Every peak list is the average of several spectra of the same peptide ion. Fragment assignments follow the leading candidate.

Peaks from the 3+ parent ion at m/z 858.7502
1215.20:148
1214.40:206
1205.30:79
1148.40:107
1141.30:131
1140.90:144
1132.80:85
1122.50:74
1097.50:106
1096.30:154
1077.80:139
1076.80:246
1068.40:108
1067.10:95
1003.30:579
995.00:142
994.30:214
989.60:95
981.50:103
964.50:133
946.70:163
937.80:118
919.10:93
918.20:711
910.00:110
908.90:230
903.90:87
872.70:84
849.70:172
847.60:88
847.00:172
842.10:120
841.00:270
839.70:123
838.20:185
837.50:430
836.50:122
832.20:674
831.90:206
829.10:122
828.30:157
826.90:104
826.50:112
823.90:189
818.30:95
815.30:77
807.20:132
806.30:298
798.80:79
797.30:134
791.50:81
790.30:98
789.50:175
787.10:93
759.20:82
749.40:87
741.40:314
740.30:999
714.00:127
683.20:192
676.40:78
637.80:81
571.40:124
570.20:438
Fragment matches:
mz,ion
740.30,y6
918.20,b18^2
1003.30,b20^2
570.20,y4
741.40,y6 iso1
1076.80,b21^2
683.20,y5
946.70,b19^2
1096.30,y9
1140.90,b22^2
964.50,b10
714.00,y12^2
1148.40,b12
1097.50,y9 iso1
981.50,y8
749.40,y13^2
676.40,y11-H2O^2
Hits:
1) VSANGHAVDILAGC(+57.02)LDQIGIM(+15.99)EM(+15.99)K, probability 99%
Mods: carbamidomethylation on C14, oxidation on M21 and oxidation on M23 | Elemental formula: C107H180N30O37S3 | Intensity explained: 40% | Species: Schizosaccharomyces pombe

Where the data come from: The sample is from Schizosaccharomyces pombe. MS/MS fragmentation: CID. MS2 resolution: low (0.5 m/z tolerance).